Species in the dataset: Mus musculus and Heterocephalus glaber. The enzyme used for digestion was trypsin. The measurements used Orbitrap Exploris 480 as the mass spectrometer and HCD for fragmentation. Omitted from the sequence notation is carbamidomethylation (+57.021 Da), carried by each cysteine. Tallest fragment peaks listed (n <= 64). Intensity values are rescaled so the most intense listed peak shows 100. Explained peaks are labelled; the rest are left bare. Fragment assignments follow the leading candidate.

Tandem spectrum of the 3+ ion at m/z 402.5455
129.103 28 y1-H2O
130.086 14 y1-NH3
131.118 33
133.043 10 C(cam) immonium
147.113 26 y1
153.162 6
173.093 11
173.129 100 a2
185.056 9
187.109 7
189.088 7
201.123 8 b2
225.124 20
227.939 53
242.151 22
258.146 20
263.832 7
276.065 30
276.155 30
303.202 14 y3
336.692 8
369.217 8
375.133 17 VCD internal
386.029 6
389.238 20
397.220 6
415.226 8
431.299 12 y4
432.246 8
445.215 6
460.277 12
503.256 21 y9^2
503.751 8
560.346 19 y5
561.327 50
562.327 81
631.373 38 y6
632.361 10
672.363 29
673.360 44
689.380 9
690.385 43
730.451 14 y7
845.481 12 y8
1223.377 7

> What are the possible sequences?
TVCDVAEKGVK
Probability: 0.99
Next best: n/a

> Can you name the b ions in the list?
b2.

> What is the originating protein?
Perilipin-3 (Plin3, Q9DBG5, Mus musculus), residues 58 to 68.

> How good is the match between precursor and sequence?
The error is +2.1 ppm, given a calculated m/z of 402.5447.